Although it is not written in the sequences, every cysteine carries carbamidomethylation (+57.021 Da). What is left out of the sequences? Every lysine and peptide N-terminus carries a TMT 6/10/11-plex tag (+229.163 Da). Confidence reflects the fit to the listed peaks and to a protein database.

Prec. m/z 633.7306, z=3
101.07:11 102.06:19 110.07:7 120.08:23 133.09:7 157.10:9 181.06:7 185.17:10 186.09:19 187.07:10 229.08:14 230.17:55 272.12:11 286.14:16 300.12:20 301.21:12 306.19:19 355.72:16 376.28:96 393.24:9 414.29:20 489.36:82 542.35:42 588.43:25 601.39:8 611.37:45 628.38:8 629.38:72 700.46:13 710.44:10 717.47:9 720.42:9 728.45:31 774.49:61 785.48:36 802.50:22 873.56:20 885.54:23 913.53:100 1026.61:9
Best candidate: ALQSVGQIVGEVLK
How sure: near certain, 99%
Competing matches: none in contention
Molecular formula: C80[13C]8H153N19[15N]2O24 | Theoretical neutral mass: 1898.1606 Da | Bonds covered: 13 of 13 | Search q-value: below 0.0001 | From protein: 26S proteasome regulatory subunit 10B (Psmc6, P62334) | Measured neutral mass: 1898.170 Da | Order not shown by the fragments: none
Labelled peaks:
ion	m/z
b7	913.53
y1	376.28
y2	489.36
b4	629.38
y5	774.49
tag ion	230.17
b4-H2O	611.37
b3	542.35
b6	785.48
b5	728.45
y3	588.43
a7	885.54
b2	414.29
y6	873.56
immonium E	102.06
int. GQ	186.09
int. VGE	286.14
a5	700.46
b1	301.21
immonium Q	101.07
int. GE	187.07
b5-H2O	710.44
b8	1026.61
int. VG	157.10
y4	717.47
a4	601.39

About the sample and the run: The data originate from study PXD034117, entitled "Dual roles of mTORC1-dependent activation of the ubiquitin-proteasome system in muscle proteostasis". The biological material was derived from Mus musculus. Proteomics of mouse muscle with chronic mTORC1 stimulation through muscle-specific Tsc1 deletion, with or without PKB/Akt stimulation, compared with controls. The study tests how mTORC1 drives ubiquitin-proteasome system stimulation and muscle atrophy. Conditions of this sample: material: skeletal muscle. For digestion, trypsin was used. Mass spectrometer: Q Exactive HF.